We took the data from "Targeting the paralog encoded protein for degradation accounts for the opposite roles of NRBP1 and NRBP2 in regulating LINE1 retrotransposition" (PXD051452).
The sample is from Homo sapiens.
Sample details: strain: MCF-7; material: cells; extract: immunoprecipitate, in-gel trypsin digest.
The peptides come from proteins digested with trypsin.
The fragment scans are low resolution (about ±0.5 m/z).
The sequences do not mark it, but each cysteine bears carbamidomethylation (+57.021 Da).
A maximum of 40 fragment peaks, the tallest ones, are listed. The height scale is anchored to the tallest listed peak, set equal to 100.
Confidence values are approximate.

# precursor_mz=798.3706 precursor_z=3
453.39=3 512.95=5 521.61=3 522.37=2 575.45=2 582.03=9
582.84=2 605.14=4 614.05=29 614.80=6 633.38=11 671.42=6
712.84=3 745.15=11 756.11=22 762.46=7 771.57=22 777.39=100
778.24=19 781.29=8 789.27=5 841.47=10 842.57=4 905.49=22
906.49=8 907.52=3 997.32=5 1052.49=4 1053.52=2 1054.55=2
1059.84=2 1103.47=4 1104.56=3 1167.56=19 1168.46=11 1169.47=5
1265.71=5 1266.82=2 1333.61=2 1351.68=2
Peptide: RAAYLNM[+15.9949]SEDPSHPSM[+15.9949]ALNTR 90%
Modified residues: oxidation on M7 and oxidation on M16; Elemental formula: C98H157N31O35S2; Mass error: -0.0 ppm; Matched intensity: 26%; Bonds covered: 5 of 20; Protein match: Chromodomain-helicase-DNA-binding protein 4 (CHD4, Q14839); Species: Homo sapiens; Order taken from the database: R1-L5, N6-E9, P11-S12, P14-R21
Fragment annotation:
575.45  b5
614.05  y11^2
745.15  b13^2
905.49  y8
1052.49  b9
1053.52  b9+i
1167.56  b10
1168.46  b10+i
1351.68  b12